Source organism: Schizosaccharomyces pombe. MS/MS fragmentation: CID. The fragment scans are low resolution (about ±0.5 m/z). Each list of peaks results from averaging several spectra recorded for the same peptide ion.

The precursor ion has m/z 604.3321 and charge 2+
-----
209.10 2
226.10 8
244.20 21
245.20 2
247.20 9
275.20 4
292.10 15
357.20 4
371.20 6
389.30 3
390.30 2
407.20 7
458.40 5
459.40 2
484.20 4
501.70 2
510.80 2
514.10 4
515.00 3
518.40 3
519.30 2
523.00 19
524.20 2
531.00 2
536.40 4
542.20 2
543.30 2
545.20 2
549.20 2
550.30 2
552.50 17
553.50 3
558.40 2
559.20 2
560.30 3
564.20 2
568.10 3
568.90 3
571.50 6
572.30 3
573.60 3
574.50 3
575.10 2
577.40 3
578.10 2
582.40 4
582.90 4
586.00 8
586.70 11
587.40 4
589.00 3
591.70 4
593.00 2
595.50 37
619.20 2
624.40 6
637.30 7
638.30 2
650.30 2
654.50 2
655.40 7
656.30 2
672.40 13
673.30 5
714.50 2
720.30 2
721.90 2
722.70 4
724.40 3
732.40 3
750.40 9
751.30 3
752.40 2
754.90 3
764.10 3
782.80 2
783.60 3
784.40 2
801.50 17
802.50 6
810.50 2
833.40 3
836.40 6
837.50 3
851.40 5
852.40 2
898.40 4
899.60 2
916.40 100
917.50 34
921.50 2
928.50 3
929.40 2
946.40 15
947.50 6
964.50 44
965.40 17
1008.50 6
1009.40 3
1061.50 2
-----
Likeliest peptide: YKDETLTIPK, 99%
PTMs: none
Calculated mass: 1206.6496 Da
Explained intensity: 63%
Order taken from the database: P9-K10
Peaks accounted for:
y2 244.20
y3 357.20
y4 458.40
y6 672.40
y7 801.50
y8 916.40
y9²⁺ 523.00
b2 292.10
b3 407.20
b5 637.30
b6 750.40
b7 851.40
b8 964.50
y2-H2O 226.10
y6-H2O 654.50
y6-NH3 655.40
b2-NH3 275.20
b6-H2O 732.40
b7-H2O 833.40
b8-H2O 946.40
prec-H2O²⁺ 595.50
y4 13C 459.40
b5 13C 638.30
y6-NH3 13C 656.30
y6 13C 673.30
b6 13C 751.30
y7 13C 802.50
b7 13C 852.40
y8 13C 917.50
b8 13C 965.40